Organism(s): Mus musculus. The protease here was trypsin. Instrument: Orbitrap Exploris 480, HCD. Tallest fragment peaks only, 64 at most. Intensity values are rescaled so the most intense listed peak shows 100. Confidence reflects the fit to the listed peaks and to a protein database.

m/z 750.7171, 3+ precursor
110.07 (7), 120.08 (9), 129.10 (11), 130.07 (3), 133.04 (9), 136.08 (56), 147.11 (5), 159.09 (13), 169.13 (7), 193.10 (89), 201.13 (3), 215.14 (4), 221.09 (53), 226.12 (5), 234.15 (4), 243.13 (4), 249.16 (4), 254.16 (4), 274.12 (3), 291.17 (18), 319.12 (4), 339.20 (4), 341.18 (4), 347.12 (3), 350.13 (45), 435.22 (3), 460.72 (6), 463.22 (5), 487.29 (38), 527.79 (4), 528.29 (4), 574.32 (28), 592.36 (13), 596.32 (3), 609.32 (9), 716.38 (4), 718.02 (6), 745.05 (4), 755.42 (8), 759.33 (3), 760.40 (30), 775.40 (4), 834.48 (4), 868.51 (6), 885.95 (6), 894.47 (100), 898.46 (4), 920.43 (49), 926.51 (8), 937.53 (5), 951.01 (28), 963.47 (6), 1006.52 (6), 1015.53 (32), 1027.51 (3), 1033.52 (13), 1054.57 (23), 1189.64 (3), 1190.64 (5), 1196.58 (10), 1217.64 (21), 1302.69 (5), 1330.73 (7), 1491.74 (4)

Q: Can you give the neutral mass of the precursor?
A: It is 2249.129 Da, since (m/z − 1.00728) × 3 gives that value.

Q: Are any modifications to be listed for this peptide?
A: Yes, it has carbamidomethylation on C12.

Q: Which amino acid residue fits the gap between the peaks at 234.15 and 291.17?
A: The spacing of 57.02 matches glycine (G), whose residue mass is 57.02.

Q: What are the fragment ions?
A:
- 147.11: y1
- 234.15: y2
- 291.17: y3
- 487.29: y5
- 574.32: y6
- 760.40: y7
- 920.43: y8
- 460.72: y8^2
- 1033.52: y9
- 1196.58: y10
- 894.47: y15^2
- 951.01: y16^2
- 1015.53: y17^2
- 221.09: b2
- 350.13: b3
- 463.22: b4
- 716.38: b6
- 926.51: b8
- 1054.57: b9
- 527.79: b9^2
- 1217.64: b10
- 609.32: b10^2
- 1330.73: b11
- 129.10: y1-18
- 885.95: y15-17^2
- 1006.52: y17-18^2
- 193.10: a2
- 435.22: a4
- 1189.64: a10
- 215.14: internal-EL-28
- 243.13: internal-EL
- 254.16: internal-PR
- 274.12: internal-LC[+57.0215]
- 319.12: internal-C[+57.0215]W-28
- 339.20: internal-PIQ
- 341.18: internal-SPVG
- 347.12: internal-C[+57.0215]W
- 592.36: internal-PRPIQ
- 755.42: internal-PRPIQY
- 133.04: imm. C(cam)
- 136.08: imm. Y
- 159.09: imm. W
- 528.29: b9^2 M+1

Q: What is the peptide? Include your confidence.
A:
1. GYELPRPIQYLC[+57.0215]WSPVGSK, 0.99